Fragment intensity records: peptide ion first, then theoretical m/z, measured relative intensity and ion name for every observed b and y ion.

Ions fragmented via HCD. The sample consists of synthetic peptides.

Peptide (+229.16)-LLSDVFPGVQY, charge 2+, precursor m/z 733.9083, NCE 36
- 182.081/6% "y1"
- 310.140/7% "y2"
- 343.254/10% "b1"
- 456.338/10% "b2"
- 543.370/5% "b3"
- 563.282/14% "y5"
- 658.397/100% "b4"
- 757.466/75% "b5"
- 904.534/61% "b6"
- 1001.587/2% "b7"
- 1058.608/19% "b8"
- 1157.677/4% "b9"

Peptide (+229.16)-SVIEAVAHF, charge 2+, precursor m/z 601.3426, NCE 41
- 166.086/1% "y1"
- 303.145/25% "y2"
- 317.202/10% "b1"
- 374.182/4% "y3"
- 416.271/24% "b2"
- 529.355/24% "b3"
- 658.397/83% "b4"
- 729.434/100% "b5"
- 828.503/40% "b6"
- 899.540/16% "b7"

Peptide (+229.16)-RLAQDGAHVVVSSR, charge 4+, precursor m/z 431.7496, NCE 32
- 175.119/7% "y1"
- 262.151/2% "y2"
- 349.183/20% "y3"
- 360.203/35% "b8 3+"
- 392.227/2% "y7 2+"
- 393.226/6% "b9 3+"
- 407.243/18% "b5 2+"
- 426.249/2% "b10 3+"
- 435.753/18% "b6 2+"
- 448.251/63% "y4"
- 456.257/1% "y9 2+"
- 471.272/100% "b7 2+"
- 517.293/2% "b13 3+"
- 539.801/93% "b8 2+"
- 547.320/76% "y5"
- 589.336/6% "b9 2+"
- 646.388/17% "y6"
- 813.478/2% "b5"
- 870.500/3% "b6"
- 941.537/18% "b7"

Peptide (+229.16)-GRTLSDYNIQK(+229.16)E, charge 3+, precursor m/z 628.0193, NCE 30
- 272.674/2% "b3 2+"
- 317.192/1% "y3 2+"
- 372.732/2% "b5 2+"
- 373.734/2% "y4 2+"
- 430.245/100% "b6 2+"
- 430.756/39% "y5 2+"
- 505.318/14% "y2"
- 511.777/5% "b7 2+"
- 512.287/3% "y6 2+"
- 568.799/25% "b8 2+"
- 569.801/3% "y7 2+"
- 625.341/13% "b9 2+"
- 633.377/18% "y3"
- 689.370/7% "b10 2+"
- 746.461/4% "y4"
- 859.484/1% "b6"
- 860.504/3% "y5"
- 1023.567/12% "y6"

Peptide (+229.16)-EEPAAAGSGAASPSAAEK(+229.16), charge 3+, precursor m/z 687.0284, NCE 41
- 288.681/2% "y3 2+"
- 359.213/13% "b1"
- 376.276/56% "y1"
- 416.242/13% "y6 2+"
- 459.758/1% "y7 2+"
- 488.255/46% "b2"
- 505.318/41% "y2"
- 576.355/51% "y3"
- 585.308/7% "b3"
- 647.393/33% "y4"
- 656.345/64% "b4"
- 727.382/100% "b5"
- 734.425/38% "y5"
- 798.419/32% "b6"
- 831.477/63% "y6"
- 855.441/15% "b7"
- 918.509/15% "y7"
- 942.473/6% "b8"
- 989.547/6% "y8"
- 999.494/11% "b9"
- 1070.532/9% "b10"
- 1141.569/3% "b11"
- 1228.601/2% "b12"

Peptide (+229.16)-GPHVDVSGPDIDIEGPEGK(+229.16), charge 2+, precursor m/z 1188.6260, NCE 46
- 287.192/96% "b1"
- 376.276/19% "y1"
- 384.244/23% "b2"
- 433.297/37% "y2"
- 521.303/100% "b3"
- 595.804/1% "b10 2+"
- 620.372/23% "b4"
- 659.393/13% "y4"
- 716.414/19% "y5"
- 735.399/95% "b5"
- 834.467/6% "b6"
- 845.457/4% "y6"
- 921.499/3% "b7"
- 958.541/3% "y7"
- 978.521/2% "b8"
- 1190.600/4% "b10"

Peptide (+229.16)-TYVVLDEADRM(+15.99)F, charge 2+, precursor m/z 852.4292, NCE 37
- 166.086/4% "y1"
- 313.122/3% "y2"
- 331.218/54% "b1"
- 469.223/11% "y3"
- 494.281/73% "b2"
- 593.350/100% "b3"
- 655.287/4% "y5"
- 692.418/99% "b4"
- 696.372/41% "b10 2+"
- 769.890/5% "b11 2+"
- 805.502/41% "b5"
- 899.356/3% "y7"
- 920.529/100% "b6"
- 1012.440/5% "y8"
- 1049.572/31% "b7"
- 1111.509/4% "y9"
- 1120.609/13% "b8"
- 1210.577/2% "y10"
- 1235.636/41% "b9"
- 1373.641/3% "y11"

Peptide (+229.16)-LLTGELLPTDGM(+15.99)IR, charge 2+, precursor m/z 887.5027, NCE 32
- 175.119/31% "y1"
- 288.203/7% "y2"
- 343.254/95% "b1"
- 456.338/69% "b2"
- 492.260/91% "y4"
- 557.386/40% "b3"
- 607.287/2% "y5"
- 614.407/12% "b4"
- 708.334/2% "y6"
- 743.450/49% "b5"
- 805.387/37% "y7"
- 918.471/11% "y8"
- 969.618/100% "b7"
- 1031.555/9% "y9"
- 1160.598/3% "y10"
- 1167.719/3% "b9"
- 1217.620/10% "y11"
- 1282.746/49% "b10"
- 1318.667/15% "y12"
- 1339.767/3% "b11"
- 1431.751/13% "y13"
- 1486.802/2% "b12"
- 1599.886/2% "b13"

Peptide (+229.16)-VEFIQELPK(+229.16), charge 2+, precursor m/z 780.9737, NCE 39
- 329.239/30% "b1"
- 376.276/17% "y1"
- 458.281/44% "b2"
- 473.328/100% "y2"
- 586.413/13% "y3"
- 605.350/29% "b3"
- 715.455/5% "y4"
- 718.434/14% "b4"
- 843.514/6% "y5"
- 846.492/11% "b5"
- 956.598/2% "y6"
- 975.535/16% "b6"
- 1088.619/7% "b7"
- 1103.666/2% "y7"
- 1232.709/1% "y8"

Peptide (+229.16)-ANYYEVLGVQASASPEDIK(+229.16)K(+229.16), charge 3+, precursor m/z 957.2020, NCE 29
- 301.207/15% "b1"
- 367.270/2% "y2 2+"
- 376.276/36% "y1"
- 415.250/11% "b2"
- 423.812/60% "y3 2+"
- 481.326/13% "y4 2+"
- 578.314/21% "b3"
- 594.374/64% "y6 2+"
- 637.890/38% "y7 2+"
- 673.408/13% "y8 2+"
- 716.924/21% "y9 2+"
- 733.534/15% "y2"
- 741.377/21% "b4"
- 752.443/19% "y10 2+"
- 816.472/21% "y11 2+"
- 846.618/21% "y3"
- 866.006/9% "y12 2+"
- 870.419/79% "b5"
- 894.517/30% "y13 2+"
- 961.645/13% "y4"
- 969.488/89% "b6"
- 1000.593/9% "y15 2+"
- 1065.115/6% "y16 2+"
- 1082.572/60% "b7"
- 1090.687/9% "y5"
- 1139.593/64% "b8"
- 1146.646/9% "y17 2+"
- 1187.740/100% "y6"
- 1238.662/47% "b9"
- 1247.665/9% "b19 2+"
- 1274.772/43% "y7"
- 1285.199/4% "y19 2+"
- 1345.809/23% "y8"
- 1366.720/17% "b10"
- 1432.841/32% "y9"
- 1437.758/11% "b11"
- 1503.878/23% "y10"
- 1524.790/6% "b12"
- 1595.827/6% "b13"
- 1631.937/15% "y11"
- 1682.859/9% "b14"
- 1788.027/6% "y13"

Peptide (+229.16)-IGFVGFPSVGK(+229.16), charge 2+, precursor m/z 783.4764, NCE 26
- 343.254/39% "b1"
- 358.729/2% "y5 2+"
- 376.276/9% "y1"
- 400.276/12% "b2"
- 433.297/24% "y2"
- 532.366/6% "y3"
- 547.344/32% "b3"
- 612.353/1% "y10 2+"
- 619.398/5% "y4"
- 646.413/46% "b4"
- 703.434/20% "b5"
- 716.450/100% "y5"
- 850.502/69% "b6"
- 863.519/13% "y6"
- 920.540/54% "y7"
- 1019.609/21% "y8"
- 1133.656/12% "b9"
- 1166.677/7% "y9"
- 1190.677/5% "b10"
- 1223.699/40% "y10"

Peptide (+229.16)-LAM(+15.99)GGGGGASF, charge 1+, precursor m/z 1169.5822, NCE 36
- 166.086/1% "y1"
- 253.118/4% "y2"
- 343.254/100% "b1"
- 414.291/100% "b2"
- 552.241/1% "y7"
- 561.327/6% "b3"
- 609.263/1% "y8"
- 618.348/3% "b4"
- 675.370/2% "b5"
- 732.391/1% "b6"
- 789.413/1% "b7"
- 846.434/2% "b8"
- 917.471/1% "b9"

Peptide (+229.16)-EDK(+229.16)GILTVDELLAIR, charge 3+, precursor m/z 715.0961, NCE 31
- 175.119/1% "y1"
- 474.240/1% "b2"
- 501.305/2% "b5 2+"
- 557.847/2% "b6 2+"
- 714.451/2% "y6"
- 715.419/100% "b9 2+"
- 779.940/2% "b10 2+"
- 835.524/1% "y13 2+"
- 836.482/1% "b11 2+"